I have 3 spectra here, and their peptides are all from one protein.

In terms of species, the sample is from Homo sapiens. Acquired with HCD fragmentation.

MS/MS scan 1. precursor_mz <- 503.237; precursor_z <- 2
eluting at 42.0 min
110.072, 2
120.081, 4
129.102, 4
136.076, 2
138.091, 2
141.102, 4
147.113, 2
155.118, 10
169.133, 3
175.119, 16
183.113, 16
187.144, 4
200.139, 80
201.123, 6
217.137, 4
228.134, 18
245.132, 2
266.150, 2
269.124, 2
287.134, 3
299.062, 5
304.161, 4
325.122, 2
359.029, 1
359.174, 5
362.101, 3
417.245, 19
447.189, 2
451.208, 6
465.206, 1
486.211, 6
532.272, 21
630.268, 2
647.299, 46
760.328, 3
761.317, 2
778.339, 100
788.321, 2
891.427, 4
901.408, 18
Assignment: NLMDDIER (0.99)
Fragment ions:
110.072, 2 <?>
120.081, 4 <?>
129.102, 4 <?>
136.076, 2 <?>
138.091, 2 <?>
141.102, 4 <?>
147.113, 2 <?>
155.118, 10 <?>
169.133, 3 <?>
175.119, 16 <y1>
183.113, 16 <?>
187.144, 4 <?>
200.139, 80 <a2>
201.123, 6 <?>
217.137, 4 <internal LM-CO>
228.134, 18 <b2>
245.132, 2 <internal LM>
266.150, 2 <?>
269.124, 2 <?>
287.134, 3 <y2-NH3>
299.062, 5 <?>
304.161, 4 <y2>
325.122, 2 <?>
359.029, 1 <?>
359.174, 5 <b3>
362.101, 3 <internal MDD>
417.245, 19 <y3>
447.189, 2 <?>
451.208, 6 <?>
465.206, 1 <?>
486.211, 6 <?>
532.272, 21 <y4>
630.268, 2 <y5-NH3>
647.299, 46 <y5>
760.328, 3 <y6-H2O>
761.317, 2 <y6-NH3>
778.339, 100 <y6>
788.321, 2 <?>
891.427, 4 <y7>
901.408, 18 <?>

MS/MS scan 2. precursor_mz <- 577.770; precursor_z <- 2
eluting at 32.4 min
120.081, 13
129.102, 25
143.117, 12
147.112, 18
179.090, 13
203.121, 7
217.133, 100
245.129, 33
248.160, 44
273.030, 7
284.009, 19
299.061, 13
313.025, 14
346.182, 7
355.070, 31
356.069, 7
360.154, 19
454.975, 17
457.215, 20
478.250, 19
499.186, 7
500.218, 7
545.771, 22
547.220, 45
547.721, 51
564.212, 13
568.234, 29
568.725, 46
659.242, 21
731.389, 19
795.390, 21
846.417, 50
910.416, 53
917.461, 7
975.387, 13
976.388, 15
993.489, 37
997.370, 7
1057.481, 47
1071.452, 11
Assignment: PFDGM(ox)ITETK (0.90)
Fragment ions:
120.081, 13 <F immonium>
129.102, 25 <y1-H2O>
143.117, 12 <?>
147.112, 18 <y1>
179.090, 13 <?>
203.121, 7 <?>
217.133, 100 <a2>
245.129, 33 <b2>
248.160, 44 <y2>
273.030, 7 <?>
284.009, 19 <?>
299.061, 13 <?>
313.025, 14 <?>
346.182, 7 <?>
355.070, 31 <?>
356.069, 7 <?>
360.154, 19 <b3>
454.975, 17 <?>
457.215, 20 <?>
478.250, 19 <y4>
499.186, 7 <?>
500.218, 7 <?>
545.771, 22 <precursor-CH4SO++>
547.220, 45 <?>
547.721, 51 <?>
564.212, 13 <b5>
568.234, 29 <?>
568.725, 46 <?>
659.242, 21 <?>
731.389, 19 <y7-CH4SO>
795.390, 21 <y7>
846.417, 50 <y8-CH4SO>
910.416, 53 <y8>
917.461, 7 <?>
975.387, 13 <?>
976.388, 15 <?>
993.489, 37 <y9-CH4SO>
997.370, 7 <?>
1057.481, 47 <y9>
1071.452, 11 <?>

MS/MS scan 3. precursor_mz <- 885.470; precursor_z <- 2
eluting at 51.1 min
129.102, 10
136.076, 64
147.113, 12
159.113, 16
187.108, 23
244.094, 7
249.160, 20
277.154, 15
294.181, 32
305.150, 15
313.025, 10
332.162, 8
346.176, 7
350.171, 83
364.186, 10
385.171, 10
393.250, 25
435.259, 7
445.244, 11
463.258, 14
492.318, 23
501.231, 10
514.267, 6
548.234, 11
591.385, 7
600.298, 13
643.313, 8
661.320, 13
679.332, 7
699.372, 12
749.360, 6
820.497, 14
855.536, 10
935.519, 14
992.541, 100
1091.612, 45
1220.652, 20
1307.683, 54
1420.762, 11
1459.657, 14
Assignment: SVYLSEVGDTQVVVFK (0.99)
Fragment ions:
129.102, 10 <y1-H2O>
136.076, 64 <Y immonium>
147.113, 12 <y1>
159.113, 16 <a2>
187.108, 23 <b2>
244.094, 7 <?>
249.160, 20 <?>
277.154, 15 <y2-NH3>
294.181, 32 <y2>
305.150, 15 <?>
313.025, 10 <?>
332.162, 8 <b3-H2O>
346.176, 7 <internal YLS-H2O>
350.171, 83 <b3>
364.186, 10 <internal YLS>
385.171, 10 <?>
393.250, 25 <y3>
435.259, 7 <a4>
445.244, 11 <b4-H2O>
463.258, 14 <b4>
492.318, 23 <y4>
501.231, 10 <?>
514.267, 6 <?>
548.234, 11 <?>
591.385, 7 <y5>
600.298, 13 <?>
643.313, 8 <?>
661.320, 13 <b6-H2O>
679.332, 7 <b6>
699.372, 12 <?>
749.360, 6 <?>
820.497, 14 <y7>
855.536, 10 <?>
935.519, 14 <y8>
992.541, 100 <y9>
1091.612, 45 <y10>
1220.652, 20 <y11>
1307.683, 54 <y12>
1420.762, 11 <y13>
1459.657, 14 <?>

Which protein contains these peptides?
T-complex protein 1 subunit theta (CCT8, P50990).

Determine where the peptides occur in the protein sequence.
PFDGMITETK (245-254), SVYLSEVGDTQVVVFK (349-364), NLMDDIER (383-390).

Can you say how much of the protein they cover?
They cover 6% of the protein, 34 of its 548 residues.